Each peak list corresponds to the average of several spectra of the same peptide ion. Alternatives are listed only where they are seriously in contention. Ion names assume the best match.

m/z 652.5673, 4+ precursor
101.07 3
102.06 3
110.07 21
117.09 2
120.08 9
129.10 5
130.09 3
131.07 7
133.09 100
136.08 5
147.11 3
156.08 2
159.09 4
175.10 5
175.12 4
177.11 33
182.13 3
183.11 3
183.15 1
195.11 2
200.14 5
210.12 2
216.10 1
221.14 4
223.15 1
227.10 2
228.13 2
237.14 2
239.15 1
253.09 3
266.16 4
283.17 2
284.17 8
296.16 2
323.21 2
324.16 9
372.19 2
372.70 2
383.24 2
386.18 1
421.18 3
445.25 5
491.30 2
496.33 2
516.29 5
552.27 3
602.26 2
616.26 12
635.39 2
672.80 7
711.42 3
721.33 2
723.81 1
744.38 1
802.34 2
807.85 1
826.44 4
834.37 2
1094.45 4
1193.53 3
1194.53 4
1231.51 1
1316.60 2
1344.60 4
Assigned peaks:
ion	m/z
y1	147.11
y2	284.17
y3	383.24
y4	496.33
b3	386.18
b5	616.26
b6	802.34
b8	1094.45
b9	1231.51
b10	1344.60
b10^2	672.80
b11^2	721.33
b13^2	834.37
y1-18	129.10
y1-17	130.09
y2-18	266.16
a10	1316.60
int PPE	324.16
int HLPP	445.25
int PPEID	552.27
imm. E	102.06
imm. H	110.07
imm. W	159.09
Putative peptide: RNDTEWYEHLPPEIDSQ[Deamidated]LVHK
Conf.: 99%
Intensity explained: 31%
Backbone bonds with an ion: 12 of 20
From protein: Quinone-dependent D-lactate dehydrogenase (dld, P06149)
Order not fixed by the main ion series: R1-D3, T4-E5, Y7-E8, P12-E13, I14-Q17

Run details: The sample analysed here came from Escherichia coli. The data were collected using HCD fragmentation.